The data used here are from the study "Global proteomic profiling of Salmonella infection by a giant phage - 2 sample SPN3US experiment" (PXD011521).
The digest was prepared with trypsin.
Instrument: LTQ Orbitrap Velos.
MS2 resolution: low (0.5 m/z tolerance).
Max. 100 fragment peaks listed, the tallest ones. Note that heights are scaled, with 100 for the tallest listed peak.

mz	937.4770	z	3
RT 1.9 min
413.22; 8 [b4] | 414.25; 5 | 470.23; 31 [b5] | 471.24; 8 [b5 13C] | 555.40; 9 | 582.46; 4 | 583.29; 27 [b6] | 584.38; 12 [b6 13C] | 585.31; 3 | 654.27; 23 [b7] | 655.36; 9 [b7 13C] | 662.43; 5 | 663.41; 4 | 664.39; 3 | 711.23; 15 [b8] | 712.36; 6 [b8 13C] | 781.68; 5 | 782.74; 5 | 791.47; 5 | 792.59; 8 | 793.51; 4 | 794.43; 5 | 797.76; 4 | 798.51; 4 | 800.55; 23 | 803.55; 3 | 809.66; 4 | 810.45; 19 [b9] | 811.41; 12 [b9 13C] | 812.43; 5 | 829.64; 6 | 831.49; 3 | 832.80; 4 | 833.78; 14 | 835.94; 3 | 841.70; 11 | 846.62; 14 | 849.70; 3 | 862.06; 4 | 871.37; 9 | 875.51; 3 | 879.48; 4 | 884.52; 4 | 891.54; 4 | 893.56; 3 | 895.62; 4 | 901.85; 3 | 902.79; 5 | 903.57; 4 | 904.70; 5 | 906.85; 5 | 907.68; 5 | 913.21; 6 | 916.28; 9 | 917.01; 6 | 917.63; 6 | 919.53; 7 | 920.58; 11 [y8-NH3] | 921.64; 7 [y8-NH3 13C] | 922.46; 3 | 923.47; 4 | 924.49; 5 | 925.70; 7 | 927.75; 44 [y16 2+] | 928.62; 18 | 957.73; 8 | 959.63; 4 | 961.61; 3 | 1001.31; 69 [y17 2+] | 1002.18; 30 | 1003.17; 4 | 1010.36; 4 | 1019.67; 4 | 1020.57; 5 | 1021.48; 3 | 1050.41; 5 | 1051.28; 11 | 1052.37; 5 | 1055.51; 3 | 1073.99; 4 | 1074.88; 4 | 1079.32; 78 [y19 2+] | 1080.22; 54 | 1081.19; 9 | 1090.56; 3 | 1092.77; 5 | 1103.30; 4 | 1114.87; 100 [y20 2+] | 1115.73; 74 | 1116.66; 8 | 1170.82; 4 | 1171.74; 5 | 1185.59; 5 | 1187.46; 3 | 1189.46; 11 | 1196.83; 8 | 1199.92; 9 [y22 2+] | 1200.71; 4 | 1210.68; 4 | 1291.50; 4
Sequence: C(+39.99)GIVGIAGVM(+15.99)PVNQSIYDALTVLQHR (outside chance, 35%); else anything else (favoured, 65%)
Observed mass: 2809.409 Da